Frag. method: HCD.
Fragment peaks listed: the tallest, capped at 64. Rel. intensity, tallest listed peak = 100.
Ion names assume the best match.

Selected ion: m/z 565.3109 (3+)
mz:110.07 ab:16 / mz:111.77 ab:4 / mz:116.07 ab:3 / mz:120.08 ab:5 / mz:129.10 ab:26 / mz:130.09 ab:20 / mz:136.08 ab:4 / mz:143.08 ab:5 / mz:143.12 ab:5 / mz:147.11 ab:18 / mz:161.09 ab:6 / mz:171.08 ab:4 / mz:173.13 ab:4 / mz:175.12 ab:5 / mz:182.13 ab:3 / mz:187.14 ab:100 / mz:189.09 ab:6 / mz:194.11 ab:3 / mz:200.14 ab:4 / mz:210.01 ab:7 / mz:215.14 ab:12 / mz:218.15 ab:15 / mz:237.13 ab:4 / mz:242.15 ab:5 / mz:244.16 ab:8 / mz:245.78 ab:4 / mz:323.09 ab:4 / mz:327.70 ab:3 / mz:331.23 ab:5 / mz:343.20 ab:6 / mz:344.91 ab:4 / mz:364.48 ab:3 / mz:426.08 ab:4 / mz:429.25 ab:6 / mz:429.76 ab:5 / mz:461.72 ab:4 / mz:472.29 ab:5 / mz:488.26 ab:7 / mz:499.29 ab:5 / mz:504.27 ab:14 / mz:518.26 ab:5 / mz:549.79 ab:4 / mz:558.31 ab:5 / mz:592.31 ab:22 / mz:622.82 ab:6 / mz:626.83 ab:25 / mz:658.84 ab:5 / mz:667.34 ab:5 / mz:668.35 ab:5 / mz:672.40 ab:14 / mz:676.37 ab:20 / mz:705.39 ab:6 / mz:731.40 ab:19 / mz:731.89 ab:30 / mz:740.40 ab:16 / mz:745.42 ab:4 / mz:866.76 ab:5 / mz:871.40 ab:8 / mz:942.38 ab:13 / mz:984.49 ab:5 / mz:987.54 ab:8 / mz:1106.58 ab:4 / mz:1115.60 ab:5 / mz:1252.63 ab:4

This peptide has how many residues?
14 residues long.

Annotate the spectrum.
110.07: imm H
129.10: y(1)-18
130.09: y(1)-17
147.11: y(1)
187.14: a(2)
200.14: y(2)-18
215.14: b(2)
218.15: y(2)
237.13: int(VH)
242.15: int(LQ)
331.23: y(3)
343.20: b(3)
429.76: y(7)^2
549.79: y(9)-17^2
558.31: y(9)^2
626.83: y(10)^2
676.37: y(11)^2
731.40: y(12)-18^2
731.89: y(12)-17^2
740.40: y(12)^2
745.42: y(6)
987.54: y(8)
1115.60: y(9)

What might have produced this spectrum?
TLQVHQELREELAK
Match confidence: 99%

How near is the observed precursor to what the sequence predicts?
That is an error of -3.0 ppm, since the calculated m/z is 565.3126.

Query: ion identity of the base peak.
The identity of the m/z 187.14 peak is a(2): the first 2 residues (TL), charge 1+, minus CO.

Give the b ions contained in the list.
b2 and b3.